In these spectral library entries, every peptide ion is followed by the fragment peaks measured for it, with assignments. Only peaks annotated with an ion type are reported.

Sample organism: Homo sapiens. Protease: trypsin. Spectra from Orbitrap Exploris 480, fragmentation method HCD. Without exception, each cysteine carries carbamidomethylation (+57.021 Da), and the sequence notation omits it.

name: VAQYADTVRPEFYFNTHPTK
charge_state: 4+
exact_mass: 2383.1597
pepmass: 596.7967
msms:
- [120.081, 100, "F immonium"]
- [129.102, 28, "y1-H2O"]
- [136.076, 94, "Y immonium"]
- [143.118, 59, "a2"]
- [147.113, 34, "y1"]
- [171.113, 42, "b2"]
- [299.172, 22, "b3"]
- [345.214, 56, "y3"]
- [641.652, 26, "y16^3"]
- [696.006, 35, "y17^3"]
- [697.363, 26, "y6"]
- [818.419, 18, "y13^2"]
- [844.431, 19, "y7"]
- [868.943, 23, "y14^2"]
- [926.455, 76, "y15^2"]
- [961.974, 43, "y16^2"]
- [1043.502, 40, "y17^2"]
Estimated probability: 99%